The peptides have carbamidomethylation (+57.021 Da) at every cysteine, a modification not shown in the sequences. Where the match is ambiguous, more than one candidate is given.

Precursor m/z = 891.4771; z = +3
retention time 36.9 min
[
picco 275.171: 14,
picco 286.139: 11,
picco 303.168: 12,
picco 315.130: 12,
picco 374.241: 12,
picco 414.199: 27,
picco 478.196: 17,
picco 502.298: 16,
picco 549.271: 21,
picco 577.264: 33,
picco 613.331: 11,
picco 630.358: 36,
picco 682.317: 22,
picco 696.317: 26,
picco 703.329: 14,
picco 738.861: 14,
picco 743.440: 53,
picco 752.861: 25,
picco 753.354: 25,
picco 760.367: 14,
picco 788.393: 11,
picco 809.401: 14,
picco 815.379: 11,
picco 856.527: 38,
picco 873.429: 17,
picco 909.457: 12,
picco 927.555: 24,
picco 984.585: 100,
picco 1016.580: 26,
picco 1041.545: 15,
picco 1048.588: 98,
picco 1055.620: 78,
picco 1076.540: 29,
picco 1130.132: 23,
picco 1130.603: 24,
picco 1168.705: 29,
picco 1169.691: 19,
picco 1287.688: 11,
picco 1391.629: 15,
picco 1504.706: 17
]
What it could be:
1. VADQYPM(ox)ADRDLLLAGALLQQVQK: very high
PTMs: oxidation on M7
Elemental formula: C117H194N32O37S
Calculated monoisotopic mass: 2671.4003 Da
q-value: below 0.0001
From protein: OB-fold nucleic acid binding domain protein (MXAN_2808, Q1D8J8)
Residues: 222-245
Precursor neutral mass: 2671.409 Da
Order not fixed by the main ion series: V1-D3, P6-L12, Q23-K24
Fragment assignments: y2 = 275.171, b3 = 286.139, int(ADQ) = 315.130, y3 = 374.241, b4 = 414.199, int(ADQY) = 478.196, y4 = 502.298, a5 = 549.271, b5 = 577.264, y5-NH3 = 613.331, y5 = 630.358, b12^2+ = 696.317, y6 = 743.440, b13^2+ = 752.861, b14^2+ = 809.401, y7 = 856.527, b16^2+ = 873.429, y8 = 927.555, y9 = 984.585, y19-CH4SO^2+ = 1016.580, y19^2+ = 1048.588, y10 = 1055.620, y11 = 1168.705, b12 = 1391.629, b13 = 1504.706

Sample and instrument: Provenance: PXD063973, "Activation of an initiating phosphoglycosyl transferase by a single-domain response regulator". Origin (species): Myxococcus xanthus DK 1622. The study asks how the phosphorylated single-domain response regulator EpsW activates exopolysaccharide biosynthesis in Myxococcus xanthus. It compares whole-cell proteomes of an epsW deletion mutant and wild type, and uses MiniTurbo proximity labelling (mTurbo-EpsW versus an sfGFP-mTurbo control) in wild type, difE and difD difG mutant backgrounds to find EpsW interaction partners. Sample conditions: strain: DK1622 background; material: cells. Digestion enzyme: trypsin. Setup: Orbitrap Exploris 480, HCD.